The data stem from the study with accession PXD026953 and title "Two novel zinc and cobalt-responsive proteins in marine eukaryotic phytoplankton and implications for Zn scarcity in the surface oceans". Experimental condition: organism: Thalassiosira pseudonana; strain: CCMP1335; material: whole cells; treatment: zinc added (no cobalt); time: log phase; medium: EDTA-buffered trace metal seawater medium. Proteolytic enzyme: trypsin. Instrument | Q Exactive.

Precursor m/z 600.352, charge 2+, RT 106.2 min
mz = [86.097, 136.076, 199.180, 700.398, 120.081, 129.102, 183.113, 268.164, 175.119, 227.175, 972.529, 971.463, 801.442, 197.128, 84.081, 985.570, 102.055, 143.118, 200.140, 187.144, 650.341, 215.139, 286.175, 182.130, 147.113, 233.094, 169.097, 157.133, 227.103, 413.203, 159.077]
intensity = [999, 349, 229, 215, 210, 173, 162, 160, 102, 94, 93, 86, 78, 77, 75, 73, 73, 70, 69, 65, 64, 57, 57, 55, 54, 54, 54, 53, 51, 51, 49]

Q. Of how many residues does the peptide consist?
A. Number of residues: 11.

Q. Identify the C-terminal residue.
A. Arginine, symbol R.

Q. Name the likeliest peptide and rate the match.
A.
- LTALTPEVISR | 99%

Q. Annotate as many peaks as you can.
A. 175.119 [y1], 700.398 [y6], 801.442 [y7], 985.570 [y9], 215.139 [b2], 286.175 [b3], 197.128 [b2-H2O], 268.164 [b3-H2O], 187.144 [a2], 227.103 [internal PE], 86.097 [Imm-L/I], 102.055 [Imm-E]